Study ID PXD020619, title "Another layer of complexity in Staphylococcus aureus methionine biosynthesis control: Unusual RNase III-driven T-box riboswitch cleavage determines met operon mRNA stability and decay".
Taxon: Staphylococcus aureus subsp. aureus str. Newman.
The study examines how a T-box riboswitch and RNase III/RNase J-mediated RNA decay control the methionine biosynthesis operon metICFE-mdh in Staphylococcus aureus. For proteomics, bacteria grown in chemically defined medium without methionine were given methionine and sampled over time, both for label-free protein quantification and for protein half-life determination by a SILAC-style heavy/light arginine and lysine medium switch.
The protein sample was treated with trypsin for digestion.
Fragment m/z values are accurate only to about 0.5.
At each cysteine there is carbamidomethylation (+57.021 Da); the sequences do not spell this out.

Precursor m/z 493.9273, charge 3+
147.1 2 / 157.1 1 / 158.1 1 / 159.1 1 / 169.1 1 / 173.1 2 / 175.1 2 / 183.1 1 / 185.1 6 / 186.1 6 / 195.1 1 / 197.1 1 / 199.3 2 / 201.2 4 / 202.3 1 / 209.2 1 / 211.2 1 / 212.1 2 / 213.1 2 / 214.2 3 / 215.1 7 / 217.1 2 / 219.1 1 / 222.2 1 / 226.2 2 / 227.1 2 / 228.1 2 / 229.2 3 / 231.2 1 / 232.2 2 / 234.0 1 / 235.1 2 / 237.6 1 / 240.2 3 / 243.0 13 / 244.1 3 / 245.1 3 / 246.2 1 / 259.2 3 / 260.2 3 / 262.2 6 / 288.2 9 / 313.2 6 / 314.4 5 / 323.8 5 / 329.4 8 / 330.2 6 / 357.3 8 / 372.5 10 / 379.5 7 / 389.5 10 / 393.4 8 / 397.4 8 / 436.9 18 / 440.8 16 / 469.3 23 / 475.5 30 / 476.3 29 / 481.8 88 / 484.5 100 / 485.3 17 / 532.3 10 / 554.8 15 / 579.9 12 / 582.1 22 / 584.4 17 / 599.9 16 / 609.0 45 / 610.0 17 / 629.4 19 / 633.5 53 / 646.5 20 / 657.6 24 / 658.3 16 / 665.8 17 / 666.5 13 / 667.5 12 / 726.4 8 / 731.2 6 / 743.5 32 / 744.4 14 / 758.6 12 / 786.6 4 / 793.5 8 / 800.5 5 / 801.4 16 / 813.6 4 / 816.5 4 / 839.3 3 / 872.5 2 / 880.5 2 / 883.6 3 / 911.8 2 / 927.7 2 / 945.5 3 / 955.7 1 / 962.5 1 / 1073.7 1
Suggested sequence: ENKDISFEKLEK
Confidence: 99%
Molecular formula: C65H106N16O23; Theoretical neutral mass: 1478.7617 Da; Precursor error: -1.1 ppm; Matched intensity: 21%; Cleavages seen: 5 of 11; Order taken from the database: E1-K3, D4-I5, K9-K12
Assigned peaks:
  226.2 b2-18
  323.8 y5^2
  397.4 y6^2
  440.8 y7^2
  469.3 b4-18
  481.8 b8^2
  554.8 y9^2
  629.4 y5-17
  646.5 y5
  793.5 y6
  880.5 y7
  945.5 b8-18